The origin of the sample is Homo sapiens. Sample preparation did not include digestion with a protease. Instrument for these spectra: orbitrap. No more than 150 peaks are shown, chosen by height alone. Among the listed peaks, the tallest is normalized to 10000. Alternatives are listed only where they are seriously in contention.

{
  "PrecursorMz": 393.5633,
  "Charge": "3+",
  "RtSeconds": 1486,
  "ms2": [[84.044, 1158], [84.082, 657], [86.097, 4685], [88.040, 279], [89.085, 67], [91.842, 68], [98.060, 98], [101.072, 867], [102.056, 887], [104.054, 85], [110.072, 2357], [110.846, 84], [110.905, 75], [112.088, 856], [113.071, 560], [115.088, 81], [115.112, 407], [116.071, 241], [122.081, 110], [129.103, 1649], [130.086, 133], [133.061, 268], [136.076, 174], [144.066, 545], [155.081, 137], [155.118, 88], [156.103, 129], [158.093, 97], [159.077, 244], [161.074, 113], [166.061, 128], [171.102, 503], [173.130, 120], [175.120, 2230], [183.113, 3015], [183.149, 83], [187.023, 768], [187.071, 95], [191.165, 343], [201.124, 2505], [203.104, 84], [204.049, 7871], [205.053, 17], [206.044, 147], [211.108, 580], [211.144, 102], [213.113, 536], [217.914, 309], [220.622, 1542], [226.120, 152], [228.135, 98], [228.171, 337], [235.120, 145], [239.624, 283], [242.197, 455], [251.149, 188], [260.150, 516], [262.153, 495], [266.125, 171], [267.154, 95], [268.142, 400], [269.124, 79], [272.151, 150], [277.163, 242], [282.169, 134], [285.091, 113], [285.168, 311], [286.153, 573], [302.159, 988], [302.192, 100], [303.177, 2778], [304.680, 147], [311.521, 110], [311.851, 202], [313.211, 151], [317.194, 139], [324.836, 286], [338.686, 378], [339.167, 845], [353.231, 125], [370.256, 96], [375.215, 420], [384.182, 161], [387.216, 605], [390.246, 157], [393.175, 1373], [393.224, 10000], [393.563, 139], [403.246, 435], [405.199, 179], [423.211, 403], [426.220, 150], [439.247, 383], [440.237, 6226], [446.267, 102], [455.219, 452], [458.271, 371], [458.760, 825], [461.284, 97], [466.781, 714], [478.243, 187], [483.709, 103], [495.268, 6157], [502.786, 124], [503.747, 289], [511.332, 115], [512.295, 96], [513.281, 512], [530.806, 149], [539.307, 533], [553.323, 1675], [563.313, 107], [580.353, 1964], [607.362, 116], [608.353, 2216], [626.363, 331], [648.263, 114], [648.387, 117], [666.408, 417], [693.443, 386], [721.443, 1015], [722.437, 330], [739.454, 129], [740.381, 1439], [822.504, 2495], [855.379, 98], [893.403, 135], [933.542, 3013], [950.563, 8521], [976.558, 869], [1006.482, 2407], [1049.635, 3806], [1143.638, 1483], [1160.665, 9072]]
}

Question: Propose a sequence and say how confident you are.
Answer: EVQRILHQR - secure, 99%

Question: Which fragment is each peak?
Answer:
175.12 y1 +R
303.18 y2 +Q
440.24 y3 +H
220.62 y3(2+)
553.32 y4 +L
277.16 y4(2+)
666.41 y5 +I
822.50 y6 +R
950.56 y7 +Q
1049.64 y8 +V
513.28 b4
626.36 b5 +I
739.45 b6 +L
502.79 b8(2+) +HQ
158.09 y1-NH3
285.17 y2-H2O
286.15 y2-NH3
423.21 y3-NH3
403.25 y6-NH3(2+)
933.54 y7-NH3
211.11 b2-H2O
339.17 b3-H2O
495.27 b4-H2O
608.35 b5-H2O
304.68 b5-H2O(2+)
721.44 b6-H2O
102.06 a1
201.12 a2
393.56 prec(3+)
228.14 int. VQ
251.15 int. LH
266.13 int. HQ
511.33 int. QRIL
84.04 imm(E-H2O)
86.10 imm(L/I)
101.07 imm(Q)
110.07 imm(H)
112.09 imm(R-NH3)

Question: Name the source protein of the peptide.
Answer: Golgi apparatus protein 1 (GLG1, Q92896), residues 617 to 625.